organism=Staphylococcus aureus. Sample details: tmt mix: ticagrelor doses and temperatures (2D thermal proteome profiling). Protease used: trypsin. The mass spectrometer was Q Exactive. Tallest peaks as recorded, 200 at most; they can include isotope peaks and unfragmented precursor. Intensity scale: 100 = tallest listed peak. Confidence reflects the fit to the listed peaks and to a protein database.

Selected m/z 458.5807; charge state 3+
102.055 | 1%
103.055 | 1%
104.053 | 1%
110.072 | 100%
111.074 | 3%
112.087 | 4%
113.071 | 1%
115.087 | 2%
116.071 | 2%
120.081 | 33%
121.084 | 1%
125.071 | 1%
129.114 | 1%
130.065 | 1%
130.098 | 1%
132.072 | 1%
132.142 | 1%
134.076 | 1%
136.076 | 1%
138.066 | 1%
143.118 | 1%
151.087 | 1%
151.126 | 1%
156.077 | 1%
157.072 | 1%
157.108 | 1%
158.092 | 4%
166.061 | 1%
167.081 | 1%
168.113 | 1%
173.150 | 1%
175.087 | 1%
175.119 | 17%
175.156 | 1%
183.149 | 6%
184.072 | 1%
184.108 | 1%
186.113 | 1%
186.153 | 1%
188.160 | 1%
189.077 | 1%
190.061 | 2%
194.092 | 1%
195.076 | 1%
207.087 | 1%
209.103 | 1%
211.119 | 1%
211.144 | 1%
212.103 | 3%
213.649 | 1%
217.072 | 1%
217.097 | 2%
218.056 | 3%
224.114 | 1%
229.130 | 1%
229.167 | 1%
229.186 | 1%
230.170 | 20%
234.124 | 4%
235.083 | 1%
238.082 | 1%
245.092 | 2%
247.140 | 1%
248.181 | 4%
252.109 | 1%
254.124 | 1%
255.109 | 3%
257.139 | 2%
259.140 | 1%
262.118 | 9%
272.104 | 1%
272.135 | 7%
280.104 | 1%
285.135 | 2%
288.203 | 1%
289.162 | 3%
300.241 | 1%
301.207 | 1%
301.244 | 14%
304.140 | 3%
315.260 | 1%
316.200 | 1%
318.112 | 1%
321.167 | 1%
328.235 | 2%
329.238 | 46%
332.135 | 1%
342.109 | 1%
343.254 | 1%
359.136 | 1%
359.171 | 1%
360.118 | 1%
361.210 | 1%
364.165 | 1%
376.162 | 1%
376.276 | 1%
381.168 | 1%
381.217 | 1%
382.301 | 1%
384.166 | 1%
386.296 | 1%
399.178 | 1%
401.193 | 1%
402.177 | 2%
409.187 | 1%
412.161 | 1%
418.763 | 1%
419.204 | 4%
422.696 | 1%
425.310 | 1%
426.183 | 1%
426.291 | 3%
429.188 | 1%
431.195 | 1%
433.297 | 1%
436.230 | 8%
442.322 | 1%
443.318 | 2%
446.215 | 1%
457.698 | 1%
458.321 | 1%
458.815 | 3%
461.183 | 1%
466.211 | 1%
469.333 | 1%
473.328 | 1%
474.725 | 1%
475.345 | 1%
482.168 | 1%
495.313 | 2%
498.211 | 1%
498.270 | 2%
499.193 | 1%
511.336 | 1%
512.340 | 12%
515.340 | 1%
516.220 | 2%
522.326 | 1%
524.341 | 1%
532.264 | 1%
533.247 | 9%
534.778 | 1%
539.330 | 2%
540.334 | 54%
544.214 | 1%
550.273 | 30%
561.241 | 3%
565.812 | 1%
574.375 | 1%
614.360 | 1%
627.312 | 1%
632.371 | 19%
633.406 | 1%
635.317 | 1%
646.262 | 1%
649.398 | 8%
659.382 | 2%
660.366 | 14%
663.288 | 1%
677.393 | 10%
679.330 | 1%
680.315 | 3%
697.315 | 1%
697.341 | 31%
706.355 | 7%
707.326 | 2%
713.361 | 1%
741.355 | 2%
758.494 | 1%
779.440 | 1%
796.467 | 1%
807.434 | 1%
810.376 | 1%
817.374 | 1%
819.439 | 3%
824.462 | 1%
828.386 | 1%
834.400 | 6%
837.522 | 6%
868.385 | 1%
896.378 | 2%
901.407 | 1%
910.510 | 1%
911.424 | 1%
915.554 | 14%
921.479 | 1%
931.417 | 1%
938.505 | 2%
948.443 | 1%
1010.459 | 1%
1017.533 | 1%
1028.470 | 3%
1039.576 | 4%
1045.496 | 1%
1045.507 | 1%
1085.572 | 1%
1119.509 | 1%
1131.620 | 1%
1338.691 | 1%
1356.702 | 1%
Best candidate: [+229.1629]-VPNHFNFNR
Reliability: 99%
Could also be: none close
Modified residues: a TMT 6/10/11-plex tag on the N-terminus | Chemical formula: C60[13C]4H93N18[15N]O15 | Precursor mass error: -0.0 ppm | Share of listed intensity explained: 72% | Precursor neutral mass: 1372.720 Da
Assignments: {"110.072": "imm. H", "540.334": "b3", "329.238": "b1", "120.081": "imm. F", "697.341": "y5", "550.273": "y4", "230.170": "intact tag", "175.119": "y1", "301.244": "a1", "660.366": "b4-NH3", "512.340": "a3", "677.393": "b4", "262.118": "internal-FN", "533.247": "y4-NH3", "649.398": "a4", "436.230": "y3", "272.135": "y2-NH3", "834.400": "y6", "112.087": "imm. R-NH3", "158.092": "y1-NH3", "234.124": "internal-FN-CO", "419.204": "y3-NH3", "426.291": "b2", "289.162": "y2", "680.315": "y5-NH3", "212.103": "internal-PN", "1028.470": "y8-NH3", "111.074": "imm. H M+1", "257.139": "internal-HF-CO", "659.382": "b4-H2O", "938.505": "b6", "285.135": "internal-HF", "921.479": "b6-NH3", "121.084": "imm. F M+1", "409.187": "y6-NH3++", "948.443": "y7", "824.462": "b5", "796.467": "a5", "184.108": "internal-PN-CO", "157.108": "y1-H2O", "1045.496": "y8", "532.264": "y4-H2O", "252.109": "internal-NH", "399.178": "internal-NHF", "376.162": "internal-NFN", "224.114": "internal-NH-CO", "807.434": "b5-NH3", "817.374": "y6-NH3", "522.326": "b3-H2O", "466.211": "y7-NH3++", "474.725": "y7++", "931.417": "y7-NH3", "129.114": "imm. R", "1085.572": "b7", "534.778": "b7-NH3++", "910.510": "a6"}